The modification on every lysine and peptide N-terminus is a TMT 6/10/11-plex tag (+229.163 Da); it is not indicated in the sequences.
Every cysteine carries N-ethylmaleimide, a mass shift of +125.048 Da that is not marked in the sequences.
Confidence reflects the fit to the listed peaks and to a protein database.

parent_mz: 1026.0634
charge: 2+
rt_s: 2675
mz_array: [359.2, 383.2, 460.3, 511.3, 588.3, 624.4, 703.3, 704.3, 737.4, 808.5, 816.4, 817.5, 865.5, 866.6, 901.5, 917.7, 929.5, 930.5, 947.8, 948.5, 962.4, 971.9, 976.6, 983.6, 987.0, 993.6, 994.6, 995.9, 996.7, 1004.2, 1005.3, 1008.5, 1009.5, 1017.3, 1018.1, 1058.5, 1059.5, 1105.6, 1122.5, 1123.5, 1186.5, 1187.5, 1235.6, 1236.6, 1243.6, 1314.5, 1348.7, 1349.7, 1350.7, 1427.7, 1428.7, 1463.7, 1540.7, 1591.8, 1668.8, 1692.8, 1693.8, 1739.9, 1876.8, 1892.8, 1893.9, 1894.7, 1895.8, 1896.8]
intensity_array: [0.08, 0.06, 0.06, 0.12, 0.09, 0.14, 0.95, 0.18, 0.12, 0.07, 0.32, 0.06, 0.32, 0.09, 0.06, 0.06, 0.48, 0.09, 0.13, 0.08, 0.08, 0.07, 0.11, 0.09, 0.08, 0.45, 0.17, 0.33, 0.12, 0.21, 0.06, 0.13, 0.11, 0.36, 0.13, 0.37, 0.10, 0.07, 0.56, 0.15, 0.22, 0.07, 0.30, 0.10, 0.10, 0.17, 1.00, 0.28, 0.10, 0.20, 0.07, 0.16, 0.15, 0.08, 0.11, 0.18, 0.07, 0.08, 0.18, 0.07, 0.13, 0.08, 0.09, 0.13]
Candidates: {"ETQDLIEQGALLQAHR": 0.99}
Modified residues: only the fixed ones; Monoisotopic mass: 2050.1010 Da; Error: +5.5 ppm; Matched intensity: 80%; Backbone bonds with an ion: 15 of 15; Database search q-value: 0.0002; Source protein: Exocyst complex component 3 (Exoc3, Q6KAR6); Species: Mus musculus
Annotation:
b1	359.2
y3	383.2
b2	460.3
y4	511.3
b3	588.3
y5	624.4
b4	703.3
b4+i	704.3
y6	737.4
y7	808.5
b5	816.4
b5+i	817.5
y8	865.5
y8+i	866.6
a6	901.5
b6	929.5
b6+i	930.5
y9-NH3	976.6
y9	993.6
y9+i	994.6
parent-H2O^2	1017.3
b7	1058.5
b7+i	1059.5
y10-NH3	1105.6
y10	1122.5
y10+i	1123.5
b8	1186.5
b8+i	1187.5
y11	1235.6
y11+i	1236.6
b9	1243.6
b10	1314.5
y12	1348.7
y12+i	1349.7
b11	1427.7
b11+i	1428.7
y13	1463.7
b12	1540.7
y14	1591.8
b13	1668.8
y15	1692.8
y15+i	1693.8
b14	1739.9
b15	1876.8

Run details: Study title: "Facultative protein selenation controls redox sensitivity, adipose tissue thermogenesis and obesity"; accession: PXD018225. Source species: Mus musculus. Cleavage enzyme: trypsin. MS/MS on LTQ Orbitrap Velos, fragmentation by CID. Expect fragment mass errors of up to 0.5 m/z.